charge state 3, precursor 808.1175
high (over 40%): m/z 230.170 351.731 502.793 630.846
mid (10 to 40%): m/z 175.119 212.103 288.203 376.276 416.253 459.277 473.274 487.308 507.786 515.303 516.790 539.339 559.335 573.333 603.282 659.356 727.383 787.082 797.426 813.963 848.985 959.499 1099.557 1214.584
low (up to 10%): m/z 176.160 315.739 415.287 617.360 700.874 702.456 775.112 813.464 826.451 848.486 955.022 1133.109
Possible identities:
  [+229.1629]-GK[+100.0160]PDVVVK[+229.1629]EDEEYK[+229.1629] (very low, 25%)
Observed mass: 2421.331 Da
Fragment ions: 230.17 (tag ion), 376.28 (y1), 487.31 (a2), 515.30 (b2), 539.34 (y2), 727.38 (b4), 797.43 (y4), 813.46 (b10(2+)), 813.96 (b10(2+)+i), 826.45 (b5), 848.49 (y10(2+)), 848.99 (y10(2+)+i)

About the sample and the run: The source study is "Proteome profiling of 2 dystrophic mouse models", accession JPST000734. This one is from Mus musculus. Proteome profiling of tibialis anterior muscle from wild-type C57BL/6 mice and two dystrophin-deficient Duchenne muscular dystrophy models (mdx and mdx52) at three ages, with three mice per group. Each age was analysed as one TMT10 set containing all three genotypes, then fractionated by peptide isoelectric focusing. The proteins underwent trypsin digestion. Spectra from Q Exactive, fragmentation method HCD.